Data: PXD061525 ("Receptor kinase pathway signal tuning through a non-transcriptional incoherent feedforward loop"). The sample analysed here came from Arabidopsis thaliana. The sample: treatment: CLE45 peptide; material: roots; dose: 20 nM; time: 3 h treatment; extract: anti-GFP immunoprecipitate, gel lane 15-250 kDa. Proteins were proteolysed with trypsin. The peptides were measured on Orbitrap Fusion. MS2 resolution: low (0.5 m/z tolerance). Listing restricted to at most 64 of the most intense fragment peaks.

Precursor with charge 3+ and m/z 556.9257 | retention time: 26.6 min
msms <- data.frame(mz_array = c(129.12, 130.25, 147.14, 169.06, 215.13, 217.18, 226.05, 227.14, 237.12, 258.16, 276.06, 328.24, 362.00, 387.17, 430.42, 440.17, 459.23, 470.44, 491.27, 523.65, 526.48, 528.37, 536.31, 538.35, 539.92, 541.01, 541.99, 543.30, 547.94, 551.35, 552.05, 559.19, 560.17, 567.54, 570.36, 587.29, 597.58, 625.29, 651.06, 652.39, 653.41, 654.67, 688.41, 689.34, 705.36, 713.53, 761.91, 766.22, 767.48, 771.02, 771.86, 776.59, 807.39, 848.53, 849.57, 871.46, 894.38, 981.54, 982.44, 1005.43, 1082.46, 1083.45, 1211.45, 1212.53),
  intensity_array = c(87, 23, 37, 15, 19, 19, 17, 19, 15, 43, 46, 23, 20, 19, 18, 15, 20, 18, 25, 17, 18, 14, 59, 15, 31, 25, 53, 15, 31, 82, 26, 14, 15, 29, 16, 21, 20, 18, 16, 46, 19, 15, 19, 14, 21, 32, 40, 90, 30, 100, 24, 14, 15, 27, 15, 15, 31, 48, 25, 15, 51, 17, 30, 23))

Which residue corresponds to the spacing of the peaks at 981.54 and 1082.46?
The peaks are 100.92 apart, matching threonine (T) with residue mass 101.05.

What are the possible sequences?
KDTIETSKDDMEEK [0.99]

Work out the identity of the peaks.
mz,ion
147.14,y1
276.06,y2
536.31,y4
651.06,y5
766.22,y6
894.38,y7
981.54,y8
491.27,y8^2
1082.46,y9
541.99,y9^2
1211.45,y10
713.53,y12^2
771.02,y13^2
587.29,b5
688.41,b6
567.54,b10^2
761.91,b13^2
129.12,y1-H2O
387.17,y3-H2O
226.05,b2-H2O
227.14,b2-NH3
440.17,b4-H2O
570.36,b5-NH3
328.24,b3-NH3 or y8^3
551.35,p-H2O^3
982.44,y8 iso1
1083.45,y9 iso1
1212.53,y10 iso1

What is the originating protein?
(thale cress) hypothetical protein (AT9943_LOCUS21765, A0A7G2FJE9), residues 765 to 778 (not unique: other genes encoding it, 3).

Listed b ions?
b5, b6, b10 and b13.